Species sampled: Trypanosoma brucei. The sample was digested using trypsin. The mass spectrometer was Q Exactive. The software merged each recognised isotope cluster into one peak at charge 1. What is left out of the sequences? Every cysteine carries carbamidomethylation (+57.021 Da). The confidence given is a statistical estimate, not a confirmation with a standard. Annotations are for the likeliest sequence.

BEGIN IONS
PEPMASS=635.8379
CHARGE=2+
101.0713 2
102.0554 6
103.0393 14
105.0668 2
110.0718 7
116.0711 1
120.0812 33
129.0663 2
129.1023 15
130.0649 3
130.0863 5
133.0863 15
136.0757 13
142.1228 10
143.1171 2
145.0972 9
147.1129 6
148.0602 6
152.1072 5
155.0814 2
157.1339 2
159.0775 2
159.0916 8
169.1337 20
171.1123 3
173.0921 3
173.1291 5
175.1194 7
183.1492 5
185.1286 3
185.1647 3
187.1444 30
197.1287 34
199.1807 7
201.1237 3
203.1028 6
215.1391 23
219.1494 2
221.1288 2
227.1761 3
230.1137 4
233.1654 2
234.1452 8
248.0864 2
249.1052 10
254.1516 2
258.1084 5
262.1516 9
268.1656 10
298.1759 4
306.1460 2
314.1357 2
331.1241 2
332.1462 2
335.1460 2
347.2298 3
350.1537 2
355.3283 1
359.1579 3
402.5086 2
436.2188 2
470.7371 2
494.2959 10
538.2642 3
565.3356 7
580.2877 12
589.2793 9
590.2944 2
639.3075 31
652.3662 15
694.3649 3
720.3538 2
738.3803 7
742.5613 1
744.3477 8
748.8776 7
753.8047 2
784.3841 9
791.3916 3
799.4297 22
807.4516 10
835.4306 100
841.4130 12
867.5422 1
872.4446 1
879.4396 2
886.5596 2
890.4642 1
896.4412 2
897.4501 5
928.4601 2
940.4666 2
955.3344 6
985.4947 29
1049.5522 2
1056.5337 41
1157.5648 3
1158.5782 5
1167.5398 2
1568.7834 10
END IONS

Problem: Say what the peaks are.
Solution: 102.0554 E immonium, 120.0812 F immonium, 129.1023 y1-H2O, 130.0863 y1-NH3, 147.1129 y1, 187.1444 a2, 197.1287 b2-H2O, 215.1391 b2, 230.1137 int(TAG), 234.1452 y2, 258.1084 int(AGE), 268.1656 b3-H2O, 306.1460 int(FSA), 347.2298 y3, 359.1579 int(TAGE), 494.2959 y4, 565.3356 y5, 652.3662 y6, 799.4297 y7, 928.4601 y8, 985.4947 y9, 1056.5337 y10, 1157.5648 y11

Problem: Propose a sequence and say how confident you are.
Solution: LTAGEFSAFISK
How sure: almost certain, 99%

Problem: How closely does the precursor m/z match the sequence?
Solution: The expected m/z is 635.8375, making the error +0.6 ppm.

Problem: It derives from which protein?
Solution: Serine/threonine-protein phosphatase (Tb05.45E22.710, Q57Z11), residues 121 to 132.

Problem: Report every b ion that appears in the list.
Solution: b2.